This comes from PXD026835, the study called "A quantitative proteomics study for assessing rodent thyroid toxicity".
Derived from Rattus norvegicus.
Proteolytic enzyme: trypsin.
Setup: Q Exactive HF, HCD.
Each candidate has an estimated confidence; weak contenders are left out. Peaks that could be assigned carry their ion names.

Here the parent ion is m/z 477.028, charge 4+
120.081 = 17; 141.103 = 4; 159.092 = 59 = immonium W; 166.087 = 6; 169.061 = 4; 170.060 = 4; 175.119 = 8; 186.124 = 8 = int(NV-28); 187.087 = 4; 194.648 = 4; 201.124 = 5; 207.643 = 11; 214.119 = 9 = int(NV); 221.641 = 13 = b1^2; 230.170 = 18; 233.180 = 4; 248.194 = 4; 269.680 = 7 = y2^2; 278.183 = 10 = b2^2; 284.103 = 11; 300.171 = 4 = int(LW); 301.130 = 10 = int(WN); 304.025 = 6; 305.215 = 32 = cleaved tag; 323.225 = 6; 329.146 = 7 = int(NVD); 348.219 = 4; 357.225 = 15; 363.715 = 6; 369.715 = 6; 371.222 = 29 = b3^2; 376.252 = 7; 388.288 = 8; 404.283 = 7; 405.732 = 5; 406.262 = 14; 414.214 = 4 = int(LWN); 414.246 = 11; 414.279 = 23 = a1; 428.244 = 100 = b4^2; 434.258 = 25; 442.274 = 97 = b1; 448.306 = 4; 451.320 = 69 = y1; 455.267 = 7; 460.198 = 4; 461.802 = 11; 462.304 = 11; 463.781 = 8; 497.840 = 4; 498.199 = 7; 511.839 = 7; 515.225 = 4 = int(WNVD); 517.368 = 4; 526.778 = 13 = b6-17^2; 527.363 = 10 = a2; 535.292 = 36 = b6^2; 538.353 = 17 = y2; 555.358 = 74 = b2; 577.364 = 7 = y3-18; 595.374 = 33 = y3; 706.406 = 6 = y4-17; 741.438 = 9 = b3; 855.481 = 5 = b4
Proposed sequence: [TMTpro]-HLWNVDLQGSK[TMTpro]
How sure: 99%
Mods: a TMTpro tag on the N-terminus and a TMTpro tag on K11
Molecular formula: C74[13C]14H139N19[15N]4O23
Calculated mass: 1904.0765 Da
From protein: Argininosuccinate lyase (Asl, P20673)
Protein positions: 33-43
Measured neutral mass: 1904.083 Da